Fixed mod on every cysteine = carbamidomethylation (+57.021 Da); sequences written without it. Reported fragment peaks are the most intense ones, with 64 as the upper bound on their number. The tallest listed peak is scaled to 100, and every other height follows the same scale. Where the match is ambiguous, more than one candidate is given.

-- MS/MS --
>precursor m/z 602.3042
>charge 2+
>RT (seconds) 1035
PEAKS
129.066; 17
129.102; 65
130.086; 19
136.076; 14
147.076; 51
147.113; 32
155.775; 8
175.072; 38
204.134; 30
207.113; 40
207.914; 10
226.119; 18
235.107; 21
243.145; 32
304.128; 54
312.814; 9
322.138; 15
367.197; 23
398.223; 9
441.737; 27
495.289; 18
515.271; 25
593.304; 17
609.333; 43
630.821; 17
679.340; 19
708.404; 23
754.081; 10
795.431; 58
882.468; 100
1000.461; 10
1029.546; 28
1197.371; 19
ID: SSFSSVNKYGK (very high, 99%)
Modifications: none
Calculated mass: 1202.5932 Da
Precursor error: +0.6 ppm
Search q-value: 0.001
Precursor neutral mass: 1202.594 Da
Peptide ends: one end was not made by the enzyme
Order taken from the database: none
Peak annotations: 147.113 y1 | 204.134 y2 | 367.197 y3 | 495.289 y4 | 609.333 y5 | 708.404 y6 | 795.431 y7 | 398.223 y7^2 | 882.468 y8 | 441.737 y8^2 | 1029.546 y9 | 515.271 y9^2 | 175.072 b2 | 322.138 b3 | 1000.461 b9 | 129.102 y1-18 | 130.086 y1-17 | 304.128 b3-18 | 147.076 a2 | 593.304 p-18^2 | 207.113 int. SF-28 | 235.107 int. SF | 243.145 int. NK | 136.076 immonium Y

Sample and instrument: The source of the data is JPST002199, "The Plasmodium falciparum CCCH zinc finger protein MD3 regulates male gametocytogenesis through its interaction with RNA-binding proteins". Conditions of this sample: organism: Plasmodium falciparum. The proteins were cleaved with trypsin. Peptide fragmentation: HCD.